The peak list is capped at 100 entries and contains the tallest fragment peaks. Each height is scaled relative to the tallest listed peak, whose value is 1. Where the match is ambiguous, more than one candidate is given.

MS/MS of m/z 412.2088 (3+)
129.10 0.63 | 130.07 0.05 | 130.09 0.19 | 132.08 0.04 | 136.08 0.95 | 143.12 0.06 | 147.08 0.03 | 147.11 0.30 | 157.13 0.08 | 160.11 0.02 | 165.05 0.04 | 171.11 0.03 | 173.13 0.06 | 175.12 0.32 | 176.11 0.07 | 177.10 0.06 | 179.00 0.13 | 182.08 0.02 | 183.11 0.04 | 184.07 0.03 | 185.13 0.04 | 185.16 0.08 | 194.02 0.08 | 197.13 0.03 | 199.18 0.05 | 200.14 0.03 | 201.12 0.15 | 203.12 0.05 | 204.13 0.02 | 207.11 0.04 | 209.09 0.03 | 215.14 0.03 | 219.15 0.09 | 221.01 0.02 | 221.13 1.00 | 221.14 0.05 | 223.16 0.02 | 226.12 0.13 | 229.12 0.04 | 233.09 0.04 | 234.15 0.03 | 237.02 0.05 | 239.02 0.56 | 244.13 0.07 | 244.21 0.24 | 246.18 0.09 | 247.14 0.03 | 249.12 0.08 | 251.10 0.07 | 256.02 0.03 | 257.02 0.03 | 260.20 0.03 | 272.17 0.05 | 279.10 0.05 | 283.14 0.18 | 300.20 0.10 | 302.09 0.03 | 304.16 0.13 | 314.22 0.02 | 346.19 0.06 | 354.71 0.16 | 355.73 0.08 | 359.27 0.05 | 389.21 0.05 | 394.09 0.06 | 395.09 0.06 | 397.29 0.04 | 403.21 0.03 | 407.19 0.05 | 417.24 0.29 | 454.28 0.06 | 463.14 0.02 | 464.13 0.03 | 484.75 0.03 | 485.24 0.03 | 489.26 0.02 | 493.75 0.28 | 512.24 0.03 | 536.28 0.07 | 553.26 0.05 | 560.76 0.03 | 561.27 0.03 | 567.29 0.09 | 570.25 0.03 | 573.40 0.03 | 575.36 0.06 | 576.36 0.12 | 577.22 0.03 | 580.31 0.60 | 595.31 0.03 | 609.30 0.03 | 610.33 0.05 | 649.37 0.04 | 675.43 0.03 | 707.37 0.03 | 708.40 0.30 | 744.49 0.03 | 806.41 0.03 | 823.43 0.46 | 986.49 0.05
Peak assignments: 175.12: y1, 304.16: y2, 417.24: y3, 580.31: y4, 708.40: y5, 354.71: y5^2, 823.43: y6, 986.49: y7, 493.75: y7^2, 567.29: y8^2, 249.12: b2, 346.19: y5-NH3^2, 806.41: y6-NH3, 403.21: y6-H2O^2, 484.75: y7-H2O^2, 485.24: y7-NH3^2, 221.13: a2, 244.13: int(DK), 251.10: int(YD-CO), 279.10: int(YD), 407.19: int(YDK), 570.25: int(YDKY), 136.08: imm. Y
Best hit: TFYDKYIER
Estimated confidence: 99%
Mods: none
Elemental formula: C58H83N13O17
Theoretical neutral mass: 1233.6030 Da
Share of listed intensity explained: 48%
Backbone bonds with an ion: 8 of 8
Precursor neutral mass: 1233.605 Da
Residues whose order the peaks leave open: none

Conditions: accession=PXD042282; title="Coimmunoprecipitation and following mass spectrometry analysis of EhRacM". Origin (species): Entamoeba histolytica HM-1:IMSS. Sample conditions: strain: HM-1:IMSS; material: trophozoites; genotype: HA-EhRacM overexpression; treatment: DSP crosslinking; medium: BIS medium; extract: anti-HA co-immunoprecipitation eluate. The peptides result from digestion with trypsin. Instrument of acquisition: Orbitrap Fusion Lumos.